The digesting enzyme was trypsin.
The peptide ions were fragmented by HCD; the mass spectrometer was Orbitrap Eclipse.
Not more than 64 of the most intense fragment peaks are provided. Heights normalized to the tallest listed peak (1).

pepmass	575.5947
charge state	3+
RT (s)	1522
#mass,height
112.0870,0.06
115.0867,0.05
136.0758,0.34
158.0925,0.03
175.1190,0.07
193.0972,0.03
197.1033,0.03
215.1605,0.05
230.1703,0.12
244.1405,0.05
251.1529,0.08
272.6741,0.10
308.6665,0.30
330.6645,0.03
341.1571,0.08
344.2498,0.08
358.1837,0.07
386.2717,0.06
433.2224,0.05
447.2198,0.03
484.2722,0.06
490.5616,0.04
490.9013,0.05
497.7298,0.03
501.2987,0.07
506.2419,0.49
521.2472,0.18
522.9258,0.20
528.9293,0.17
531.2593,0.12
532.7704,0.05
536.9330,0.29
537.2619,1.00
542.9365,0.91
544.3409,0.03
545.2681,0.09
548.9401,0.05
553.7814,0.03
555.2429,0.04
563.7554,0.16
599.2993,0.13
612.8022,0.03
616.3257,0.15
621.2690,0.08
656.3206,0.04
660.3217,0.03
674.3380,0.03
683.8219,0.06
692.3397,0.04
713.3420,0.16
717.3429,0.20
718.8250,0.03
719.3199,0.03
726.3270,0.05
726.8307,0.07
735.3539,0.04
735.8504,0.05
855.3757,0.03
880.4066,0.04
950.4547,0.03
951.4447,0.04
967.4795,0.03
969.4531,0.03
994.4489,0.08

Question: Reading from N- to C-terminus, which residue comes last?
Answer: R, arginine.

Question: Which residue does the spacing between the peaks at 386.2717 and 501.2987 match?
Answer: The difference is 115.0270, which corresponds to aspartate (D), residue mass 115.0269.

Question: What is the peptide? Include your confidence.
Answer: (tmt)-RDDGGYGRYNS(ph)R (near certain)

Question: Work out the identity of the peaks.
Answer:
112.0870  immonium R-NH3
136.0758  immonium Y
158.0925  y1-NH3
175.1190  y1
230.1703  intact tag
244.1405  y2-H3PO4
251.1529  b2^2+
308.6665  b3^2+
358.1837  y3-H3PO4
386.2717  b1
447.2198  b6^2+
484.2722  b2-NH3
501.2987  b2
506.2419  y9-H3PO4^2+
521.2472  y4-H3PO4
542.9365  precursor-H3PO4^3+
545.2681  b8-NH3^2+
553.7814  b8^2+
563.7554  y10-H3PO4^2+
599.2993  b3-NH3
616.3257  b3
621.2690  y11-H3PO4^2+
656.3206  b4-NH3
683.8219  b10-NH3^2+
692.3397  b10^2+
713.3420  b5-NH3
950.4547  b7

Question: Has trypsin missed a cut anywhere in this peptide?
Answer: 2 (after R1 and R8).

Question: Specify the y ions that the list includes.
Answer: y1.

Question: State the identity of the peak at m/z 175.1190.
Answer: m/z 175.1190 is labelled y1, which refers to the last residue (R), charge 1+.

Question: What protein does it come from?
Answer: Serine/arginine-rich splicing factor 1 (PF3D7_0517300, Q8I3T5), residues 191 to 202.